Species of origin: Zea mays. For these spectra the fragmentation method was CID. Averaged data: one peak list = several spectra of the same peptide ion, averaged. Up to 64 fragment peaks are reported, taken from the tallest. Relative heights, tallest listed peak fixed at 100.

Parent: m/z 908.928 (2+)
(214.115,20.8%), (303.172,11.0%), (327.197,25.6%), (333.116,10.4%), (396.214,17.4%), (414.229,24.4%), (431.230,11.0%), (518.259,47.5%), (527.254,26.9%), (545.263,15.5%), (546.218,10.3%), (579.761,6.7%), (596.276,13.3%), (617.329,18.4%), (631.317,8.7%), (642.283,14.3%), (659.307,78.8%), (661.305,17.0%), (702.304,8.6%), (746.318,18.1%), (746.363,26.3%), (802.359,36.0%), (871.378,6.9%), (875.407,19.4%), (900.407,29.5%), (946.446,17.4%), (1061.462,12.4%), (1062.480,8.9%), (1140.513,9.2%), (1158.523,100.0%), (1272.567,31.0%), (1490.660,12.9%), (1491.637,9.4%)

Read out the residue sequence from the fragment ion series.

The precursor at m/z 908.928 with charge 2+ has a neutral mass of 1815.841 Da.

Here is the y series, read from the C-terminus and starting from water plus a proton (19.018):
y2 303.172: +284.154 = a mass that would fit Q + R
y3 431.230: +128.058 = Q
y4 518.259: +87.029 = S
y5 617.329: +99.070 = V
y6 746.363: +129.034 = E
y7 875.407: +129.044 = E
y8 946.446: +71.039 = A
y9 1061.462: +115.016 = D
y10 1158.523: +97.061 = P
y11 1272.567: +114.044 = N
How far from the last y ion to MH+? 544.28 = a gap, left open

b series read N-terminus first; origin at a proton (1.007):
b2 214.115: +213.108 = a mass that would fit G + R, or N + V
b3 327.197: +113.082 = L/I
b4 414.229: +87.032 = S
b5 545.263: +131.034 = M
b6 659.307: +114.044 = N
b8 871.378: +212.071 = a mass that would fit D + P

Combined: [213.108]LSMNPDAEEVSQ[284.154]. These steps give only the mass of each gap. I and L are not distinguished.

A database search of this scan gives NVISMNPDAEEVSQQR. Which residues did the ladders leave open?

213.108 = NV (calculated 213.111)
284.154 = QR (calculated 284.160)
Whole peptide: calculated 1815.842 Da, measured 1815.841.

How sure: confident, 99%
Fragment ions: 303.172 y(2) | 431.230 y(3) | 518.259 y(4) | 617.329 y(5) | 746.363 y(6) | 875.407 y(7) | 946.446 y(8) | 1061.462 y(9) | 1158.523 y(10) | 579.761 y(10)++ | 1272.567 y(11) | 702.304 y(12)++ | 802.359 y(14)++ | 214.115 b(2) | 327.197 b(3) | 414.229 b(4) | 545.263 b(5) | 659.307 b(6) | 871.378 b(8) | 1140.513 y(10)-H2O | 396.214 b(4)-H2O | 527.254 b(5)-H2O | 642.283 b(6)-NH3 | 631.317 a(6) | 900.407 precursor-NH3++ | 333.116 int(SMN) | 1062.480 y(9) 13C